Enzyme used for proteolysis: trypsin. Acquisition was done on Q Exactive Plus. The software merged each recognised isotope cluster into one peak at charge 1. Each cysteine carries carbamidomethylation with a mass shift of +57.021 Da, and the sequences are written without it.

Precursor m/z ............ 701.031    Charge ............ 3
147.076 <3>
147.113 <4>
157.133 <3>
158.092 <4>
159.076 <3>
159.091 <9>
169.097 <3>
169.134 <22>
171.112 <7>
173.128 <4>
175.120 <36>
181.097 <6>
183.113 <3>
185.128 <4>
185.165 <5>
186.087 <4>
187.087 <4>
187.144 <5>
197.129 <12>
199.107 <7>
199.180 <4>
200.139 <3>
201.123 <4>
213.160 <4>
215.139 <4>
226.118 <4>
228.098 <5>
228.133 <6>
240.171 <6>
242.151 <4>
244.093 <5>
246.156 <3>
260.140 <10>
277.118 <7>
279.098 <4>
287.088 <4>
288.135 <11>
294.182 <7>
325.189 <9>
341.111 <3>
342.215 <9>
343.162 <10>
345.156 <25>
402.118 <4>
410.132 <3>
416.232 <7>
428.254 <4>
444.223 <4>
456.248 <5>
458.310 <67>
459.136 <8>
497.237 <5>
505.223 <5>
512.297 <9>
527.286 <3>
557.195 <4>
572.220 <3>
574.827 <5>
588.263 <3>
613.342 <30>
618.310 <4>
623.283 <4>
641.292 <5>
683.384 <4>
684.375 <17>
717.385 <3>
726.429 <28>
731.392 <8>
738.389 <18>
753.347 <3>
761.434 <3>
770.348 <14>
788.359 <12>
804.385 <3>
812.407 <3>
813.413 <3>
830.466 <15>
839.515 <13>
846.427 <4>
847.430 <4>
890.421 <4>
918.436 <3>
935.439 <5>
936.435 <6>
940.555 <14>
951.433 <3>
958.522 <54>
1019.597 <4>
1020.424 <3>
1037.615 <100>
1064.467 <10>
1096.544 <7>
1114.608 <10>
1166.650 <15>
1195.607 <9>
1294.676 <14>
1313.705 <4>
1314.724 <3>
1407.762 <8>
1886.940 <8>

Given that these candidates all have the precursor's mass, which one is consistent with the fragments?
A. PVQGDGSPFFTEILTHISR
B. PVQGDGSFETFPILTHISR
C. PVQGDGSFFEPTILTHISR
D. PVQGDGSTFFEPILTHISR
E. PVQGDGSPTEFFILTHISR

C, PVQGDGSFFEPTILTHISR. The number of matched b and y ions is 9 for A, 11 for B, 15 for C, 9 for D and 9 for E.

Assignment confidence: 99%
Peak labels: 1037.615: y9, 175.120: y1, 613.342: y5, 726.429: y6, 169.134: a2, 1166.650: y10, 940.555: y8, 770.348: b8-H2O, 839.515: y7, 788.359: b8, 197.129: b2, 1064.467: b10, 512.297: y4, 325.189: b3, 1886.940: y17-H2O, 935.439: b9, 641.292: b7, 497.237: b5, 574.827: y10-H2O²⁺, 623.283: b7-H2O, 158.092: y1-NH3, 1019.597: y9-H2O